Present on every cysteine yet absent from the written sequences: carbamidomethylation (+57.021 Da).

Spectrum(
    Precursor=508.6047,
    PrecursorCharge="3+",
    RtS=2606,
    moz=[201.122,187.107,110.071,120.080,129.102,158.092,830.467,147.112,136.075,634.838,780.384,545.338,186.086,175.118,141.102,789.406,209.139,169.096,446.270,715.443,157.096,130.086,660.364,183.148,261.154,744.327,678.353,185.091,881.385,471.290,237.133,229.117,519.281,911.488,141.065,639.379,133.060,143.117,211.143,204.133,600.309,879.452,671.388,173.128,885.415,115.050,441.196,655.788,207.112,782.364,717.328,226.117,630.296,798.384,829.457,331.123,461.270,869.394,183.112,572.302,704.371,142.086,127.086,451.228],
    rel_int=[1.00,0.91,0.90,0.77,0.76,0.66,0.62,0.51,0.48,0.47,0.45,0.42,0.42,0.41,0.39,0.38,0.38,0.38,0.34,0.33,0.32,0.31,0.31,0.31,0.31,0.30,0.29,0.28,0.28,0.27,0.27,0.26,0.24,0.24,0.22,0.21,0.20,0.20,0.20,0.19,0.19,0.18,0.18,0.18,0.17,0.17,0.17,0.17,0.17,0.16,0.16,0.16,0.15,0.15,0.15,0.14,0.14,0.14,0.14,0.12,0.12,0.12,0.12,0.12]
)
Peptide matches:
#1 APSPFNRDPAPINK | probable
PTMs: none; Elemental formula: C68H106N20O20; Theoretical neutral mass: 1522.7892 Da; Precursor error: +2.0 ppm; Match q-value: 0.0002; Source protein: non-specific serine/threonine protein kinase (zmp:0000000881, A0A671Y3S1); Protein's organism: Sparus aurata; Precursor neutral mass: 1522.792 Da; Residues the ladder does not order: A1-P2, P4-D8, P9-A10, P11-I12
What each peak is:
147.112 → y1 +K
261.154 → y2 +N
471.290 → y4 +PI
639.379 → y6 +PA
634.838 → y11^2+
678.353 → y12^2+ +S
169.096 → b2 +AP
885.415 → b8
129.102 → y1-H2O
130.086 → y1-NH3
141.102 → a2
630.296 → int PFNRD
120.080 → F immonium

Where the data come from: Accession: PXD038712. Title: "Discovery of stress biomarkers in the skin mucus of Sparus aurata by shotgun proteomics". The sample under study is from Sparus aurata. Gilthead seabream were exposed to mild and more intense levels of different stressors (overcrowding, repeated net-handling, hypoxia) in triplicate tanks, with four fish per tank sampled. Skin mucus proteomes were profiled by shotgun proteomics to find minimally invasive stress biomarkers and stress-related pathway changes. Sample conditions: material: skin mucus; treatment: hypoxia. Cleaved with trypsin. For these measurements the instrument was Q Exactive.